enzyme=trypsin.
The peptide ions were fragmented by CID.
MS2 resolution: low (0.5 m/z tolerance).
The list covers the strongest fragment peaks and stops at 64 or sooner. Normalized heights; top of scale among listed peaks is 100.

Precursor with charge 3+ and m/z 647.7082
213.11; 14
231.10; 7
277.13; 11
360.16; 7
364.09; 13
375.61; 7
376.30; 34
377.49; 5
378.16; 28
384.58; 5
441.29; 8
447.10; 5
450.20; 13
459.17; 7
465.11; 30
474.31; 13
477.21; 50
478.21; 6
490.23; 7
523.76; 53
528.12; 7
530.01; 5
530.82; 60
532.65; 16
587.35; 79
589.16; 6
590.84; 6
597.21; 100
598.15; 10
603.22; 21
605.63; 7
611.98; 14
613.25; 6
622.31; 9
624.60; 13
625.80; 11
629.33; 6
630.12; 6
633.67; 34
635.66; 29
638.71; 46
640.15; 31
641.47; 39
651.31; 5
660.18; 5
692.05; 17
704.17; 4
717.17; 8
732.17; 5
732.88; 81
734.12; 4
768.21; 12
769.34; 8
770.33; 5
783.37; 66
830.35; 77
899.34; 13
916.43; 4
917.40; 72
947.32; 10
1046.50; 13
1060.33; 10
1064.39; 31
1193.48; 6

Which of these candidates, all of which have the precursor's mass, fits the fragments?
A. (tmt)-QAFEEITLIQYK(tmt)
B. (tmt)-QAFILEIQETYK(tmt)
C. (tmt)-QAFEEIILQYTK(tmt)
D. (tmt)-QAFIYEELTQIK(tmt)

C fits best. Tally of matched b and y ions: 3 for A, 3 for B, 8 for C and 2 for D.

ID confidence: 99%
Annotated peaks: b10^2+ (732.88), b8^2+ (587.35), b11^2+ (783.37), b7^2+ (530.82), y2 (477.21), y1 (376.30), y3 (640.15), b6-H2O^2+ (465.11), b6^2+ (474.31), y4 (768.21), b6 (947.32), b7 (1060.33), y3-H2O (622.31), y5^2+ (441.29), y2-H2O (459.17), y2 iso1 (478.21), y1 iso1 (377.49), y4^2+ (384.58), b9^2+ (651.31)